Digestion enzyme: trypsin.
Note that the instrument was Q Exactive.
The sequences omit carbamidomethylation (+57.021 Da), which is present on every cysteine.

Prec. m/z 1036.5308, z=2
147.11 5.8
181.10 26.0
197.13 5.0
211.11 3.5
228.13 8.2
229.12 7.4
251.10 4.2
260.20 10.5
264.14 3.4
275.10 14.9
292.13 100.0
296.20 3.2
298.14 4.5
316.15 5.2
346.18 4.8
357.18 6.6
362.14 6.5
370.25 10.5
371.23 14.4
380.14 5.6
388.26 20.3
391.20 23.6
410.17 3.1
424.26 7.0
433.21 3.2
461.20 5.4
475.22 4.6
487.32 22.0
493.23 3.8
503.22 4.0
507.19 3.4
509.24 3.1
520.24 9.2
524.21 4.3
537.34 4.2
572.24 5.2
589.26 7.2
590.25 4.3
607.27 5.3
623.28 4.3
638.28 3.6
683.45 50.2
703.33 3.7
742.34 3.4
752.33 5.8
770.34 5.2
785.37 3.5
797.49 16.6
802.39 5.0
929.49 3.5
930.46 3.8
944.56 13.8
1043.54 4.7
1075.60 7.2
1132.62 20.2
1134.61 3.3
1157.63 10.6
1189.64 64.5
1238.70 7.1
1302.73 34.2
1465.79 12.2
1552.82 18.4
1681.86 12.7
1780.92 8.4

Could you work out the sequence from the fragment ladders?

The 2+ precursor at m/z 1036.5308 corresponds to a neutral mass of 2071.047 Da.

y fragments, read from the C-terminus, starting with one water and one proton (19.018):
y1 147.11: +128.09 = K
y2 260.20: +113.09 = L/I
y3 388.26: +128.06 = Q
y4 487.32: +99.06 = V
y6 683.45: +196.13 = a gap that may be P + V (this step gives no order)
y7 797.49: +114.04 = N
y8 944.56: +147.07 = F
y9 1075.60: +131.04 = M
y10 1132.62: +57.02 = G
y11 1189.64: +57.02 = G
y12 1302.73: +113.09 = L/I
y13 1465.79: +163.06 = Y
y14 1552.82: +87.03 = S
y15 1681.86: +129.04 = E
y16 1780.92: +99.06 = V
End of the y ladder to MH+: 291.13 = a gap that may be Q + Y (this step gives no order)

The b series is read from the N-terminus and starts from a proton (1.007):
b2 292.13: +291.12 = a gap that may be Q + Y (this step gives no order)
b3 391.20: +99.07 = V
b4 520.24: +129.04 = E
b5 607.27: +87.03 = S
b6 770.34: +163.07 = Y

That gives (291.12 Da)VESYLGGMFN(196.13 Da)VQLK; these steps do not settle the rest. Read L as L or I.

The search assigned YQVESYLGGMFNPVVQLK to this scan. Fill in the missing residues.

- YQ: calculated 291.122, observed 291.12
- PV: calculated 196.121, observed 196.13
Whole peptide: calculated 2071.045 Da, measured 2071.047.

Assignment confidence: near certain, 99%
Assigned peaks: y1 = 147.11 | internal-PV = 197.13 | internal-VE-H2O = 211.11 | internal-QV = 228.13 | internal-VE = 229.12 | internal-SY = 251.10 | y2 = 260.20 | a2 = 264.14 | b2-NH3 = 275.10 | b2 = 292.13 | internal-PVV = 296.20 | internal-QVE = 357.18 | internal-ESY-H2O = 362.14 | y3-H2O = 370.25 | y3-NH3 = 371.23 | internal-ESY = 380.14 | y3 = 388.26 | b3 = 391.20 | internal-PVVQ = 424.26 | y4 = 487.32 | internal-ESYL = 493.23 | b4-NH3 = 503.22 | b4 = 520.24 | internal-PVVQL = 537.34 | b5-H2O = 589.26 | b5 = 607.27 | y6 = 683.45 | a6 = 742.34 | b6-H2O = 752.33 | b6 = 770.34 | y7 = 797.49 | y8 = 944.56 | y9 = 1075.60 | y10 = 1132.62 | y11 = 1189.64 | y12 = 1302.73 | y13 = 1465.79 | y14 = 1552.82 | y15 = 1681.86 | y16 = 1780.92